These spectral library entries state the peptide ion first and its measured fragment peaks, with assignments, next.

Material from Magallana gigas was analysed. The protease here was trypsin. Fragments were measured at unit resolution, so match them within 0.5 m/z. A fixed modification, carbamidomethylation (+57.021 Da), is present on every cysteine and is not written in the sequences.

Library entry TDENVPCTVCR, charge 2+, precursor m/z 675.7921
<peaks>
    335.2 [0.02] = y2
    346.3 [0.01]
    396.9 [0.02]
    434.3 [0.01]
    447.3 [0.11]
    448.3 [0.02]
    460.2 [0.02] = b4
    500.3 [0.01]
    506.2 [0.01]
    514.2 [0.02]
    523.2 [0.01]
    524.2 [0.03]
    531.3 [0.04] = a5
    532.4 [0.01]
    535.3 [0.01]
    541.3 [0.05] = b5-H2O
    542.2 [0.15] = b5-NH3
    543.2 [0.03] = b5-NH3+i
    559.3 [0.42] = b5
    560.3 [0.08] = b5+i
    561.4 [0.04]
    568.0 [0.03] = y9^2
    582.0 [0.01]
    599.5 [0.01]
    621.5 [0.02]
    631.2 [0.02]
    636.6 [0.01]
    639.4 [0.01]
    640.4 [0.01]
    642.7 [0.04]
    643.5 [0.02]
    648.5 [0.02]
    653.8 [0.02]
    654.6 [0.02]
    656.3 [0.01]
    657.5 [0.05]
    658.4 [0.08]
    659.4 [0.03]
    664.1 [0.01]
    664.8 [0.01]
    666.2 [0.04]
    667.1 [0.09] = p-H2O^2
    695.4 [0.01]
    718.5 [0.01]
    753.4 [0.02]
    792.4 [1.00] = y6
    793.4 [0.29] = y6+i
    794.3 [0.01]
    829.0 [0.01]
    850.3 [0.02]
    852.4 [0.04]
    891.5 [0.04] = y7
    892.5 [0.02] = y7+i
    914.6 [0.01]
    917.6 [0.01]
    1005.5 [0.02] = y8
    1016.4 [0.02]
</peaks>
Reliability: 99%

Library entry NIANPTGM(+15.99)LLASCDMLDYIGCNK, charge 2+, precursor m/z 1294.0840
<peaks>
    478.3 [0.22] = y4
    479.3 [0.09] = y4+i
    522.4 [0.04]
    523.3 [0.04]
    565.3 [0.04]
    591.5 [0.09] = y5
    629.4 [0.04]
    700.5 [0.06]
    743.3 [0.04]
    754.4 [0.23] = y6
    755.5 [0.06] = y6+i
    780.4 [0.04]
    798.5 [0.08] = b8-NH3
    814.5 [0.05]
    815.5 [0.04] = b8
    869.5 [0.21] = y7
    870.5 [0.06] = y7+i
    910.6 [0.09] = b9-H2O
    911.5 [0.06]
    927.6 [0.05]
    928.6 [0.08] = b9
    962.7 [0.06]
    977.6 [0.07]
    982.5 [0.11] = y8
    989.6 [0.04]
    1006.4 [0.09]
    1019.8 [0.05]
    1024.6 [0.11] = b10-NH3
    1025.6 [0.05] = b10-NH3+i
    1041.6 [0.23] = b10
    1042.8 [0.07] = b10+i
    1047.5 [0.06]
    1048.5 [0.06]
    1056.0 [0.22]
    1056.8 [0.12]
    1070.5 [0.05]
    1077.5 [0.05]
    1078.9 [0.09]
    1079.8 [0.12]
    1084.8 [0.04]
    1088.2 [1.00] = y19^2
    1089.2 [0.05]
    1095.7 [0.15] = b11-NH3 or y9-H2O
    1111.2 [0.06]
    1112.7 [0.23] = b11
    1113.5 [0.28] = y9
    1114.7 [0.10] = y9+i
    1128.6 [0.04]
    1145.4 [0.28] = y20^2
    1163.3 [0.05]
    1180.8 [0.21] = y21^2
    1195.0 [0.05]
    1199.7 [0.05] = b12
    1215.6 [0.06]
    1228.6 [0.17] = y10
    1229.6 [0.04] = y10+i
    1236.8 [0.06]
    1249.1 [0.08]
    1250.2 [0.05]
    1254.1 [0.05]
    1262.2 [0.35]
    1263.3 [0.12]
    1264.8 [0.07]
    1275.9 [0.05]
    1276.6 [0.07]
    1277.4 [0.08]
    1307.8 [0.04]
    1339.4 [0.05]
    1388.6 [0.28] = y11
    1410.6 [0.04]
    1421.6 [0.07]
    1428.5 [0.04]
    1457.7 [0.06]
    1458.6 [0.05]
    1475.6 [0.91] = y12
    1476.7 [0.46] = y12+i
    1482.7 [0.04]
    1491.5 [0.05]
    1501.9 [0.05]
    1528.4 [0.12]
    1546.7 [0.82] = y13
    1547.6 [0.51] = y13+i
    1548.5 [0.07]
    1565.8 [0.04]
    1611.8 [0.04]
    1617.2 [0.04]
    1642.9 [0.04]
    1659.8 [0.27] = y14
    1660.9 [0.22] = y14+i
    1675.1 [0.05]
    1701.9 [0.05] = b16-NH3
    1715.8 [0.04]
    1718.9 [0.10] = b16
    1719.9 [0.07] = b16+i
    1773.0 [0.14] = y15
    1773.9 [0.10] = y15+i
    1833.9 [0.08] = b17
    1834.9 [0.05] = b17+i
    1977.8 [0.09]
    1997.8 [0.06]
</peaks>
Reliability: 99%

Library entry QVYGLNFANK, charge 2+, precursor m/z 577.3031
<peaks>
    374.2 [0.01]
    401.3 [0.01]
    429.3 [0.01]
    431.3 [0.04] = b4-NH3
    448.3 [0.01]
    463.9 [0.11] = y8^2
    476.4 [0.02]
    479.3 [0.03] = y4
    516.2 [0.02]
    533.3 [0.01]
    544.2 [0.05] = b5-NH3
    558.4 [0.02]
    559.4 [0.05]
    560.4 [0.05]
    561.3 [0.01]
    565.0 [0.01]
    568.4 [1.00] = p-H2O^2
    569.3 [0.03]
    593.3 [0.10] = y5
    594.3 [0.02] = y5+i
    658.4 [0.02]
    659.5 [0.01]
    706.4 [0.02] = y6
    724.4 [0.04]
    725.4 [0.02]
    732.4 [0.04]
    763.4 [0.05] = y7
    764.4 [0.02] = y7+i
    805.4 [0.02]
    876.4 [0.01]
    926.5 [0.07] = y8
    927.5 [0.02] = y8+i
    952.4 [0.02]
    953.5 [0.02]
</peaks>
Reliability: 99%

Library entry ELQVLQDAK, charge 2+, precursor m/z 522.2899
<peaks>
    175.1 [0.03]
    197.2 [0.03]
    214.2 [0.03]
    215.2 [0.05] = a2
    218.2 [0.05] = y2
    225.2 [0.04] = b2-H2O
    235.3 [0.03]
    243.2 [0.05] = b2
    294.2 [0.02]
    329.3 [0.07]
    333.3 [0.24] = y3
    334.3 [0.03]
    353.3 [0.50] = b3-H2O
    354.3 [0.04]
    371.3 [0.05]
    392.5 [0.08] = y7-H2O^2
    399.7 [0.03]
    401.4 [0.16] = y7^2
    407.6 [0.05]
    408.4 [0.05]
    422.6 [0.03]
    424.2 [0.19]
    425.3 [0.05]
    429.2 [0.07]
    435.4 [0.03]
    437.6 [0.04]
    443.3 [0.03]
    444.3 [0.04]
    452.3 [0.66] = b4-H2O
    453.3 [0.10] = b4-H2O+i
    461.3 [0.60] = y4
    462.3 [0.10] = y4+i
    465.3 [0.03]
    470.2 [0.11] = b4
    471.3 [0.04] = b4+i
    478.2 [0.02]
    482.9 [0.03]
    487.3 [0.03]
    488.5 [0.03]
    491.3 [0.03]
    492.4 [0.04]
    494.3 [0.03]
    496.4 [0.03]
    499.7 [0.06]
    500.4 [0.05]
    501.2 [0.03]
    501.8 [0.03]
    503.4 [0.04]
    504.5 [0.22]
    505.3 [0.09]
    506.3 [0.03]
    506.9 [0.04]
    510.0 [0.06]
    510.8 [0.07]
    513.1 [0.92] = p-H2O^2
    513.8 [0.42]
    537.4 [0.03]
    557.4 [0.03]
    565.3 [0.49] = b5-H2O
    566.4 [0.09]
    574.3 [1.00] = y5
    575.3 [0.21] = y5+i
    583.2 [0.11]
    584.4 [0.03]
    596.0 [0.04]
    597.2 [0.04]
    598.3 [0.02]
    601.4 [0.04]
    602.4 [0.02]
    623.4 [0.04]
    633.6 [0.03]
    652.0 [0.19]
    653.2 [0.05]
    656.5 [0.05]
    657.4 [0.02]
    673.4 [0.38] = y6
    674.4 [0.12] = y6+i
    676.3 [0.02]
    686.5 [0.03]
    693.3 [0.04]
    701.4 [0.03]
    711.4 [0.04] = b6
    714.5 [0.08]
    715.5 [0.04]
    719.4 [0.03]
    724.6 [0.03]
    733.4 [0.03]
    769.5 [0.06]
    770.5 [0.03]
    784.4 [0.03] = y7-NH3
    801.5 [0.15] = y7
    802.4 [0.11]
    803.3 [0.03]
    808.4 [0.03]
    815.4 [0.03]
    818.5 [0.04]
    826.4 [0.03] = b7
    868.5 [0.05]
    879.4 [0.06] = b8-H2O
    886.5 [0.03]
</peaks>
Reliability: 99%